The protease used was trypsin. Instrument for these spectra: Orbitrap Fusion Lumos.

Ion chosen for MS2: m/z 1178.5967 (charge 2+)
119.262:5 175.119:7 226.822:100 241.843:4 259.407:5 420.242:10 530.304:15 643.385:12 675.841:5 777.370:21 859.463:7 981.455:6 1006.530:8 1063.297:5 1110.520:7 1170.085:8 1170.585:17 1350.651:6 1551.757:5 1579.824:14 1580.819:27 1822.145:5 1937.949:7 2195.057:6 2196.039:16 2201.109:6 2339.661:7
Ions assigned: 175.119 [y1], 530.304 [y5], 643.385 [y6], 859.463 [y8], 1006.530 [y9], 1579.824 [y14], 420.242 [b1], 777.370 [b4], 981.455 [b6], 1350.651 [b9], 1170.085 [precursor-NH3++], 1170.585 [precursor-NH3++ isotope]
Potential peptides:
* (tmtpro)-DNQDGFQQLFSELGIANR - 90%
Precursor mass error: +0.4 ppm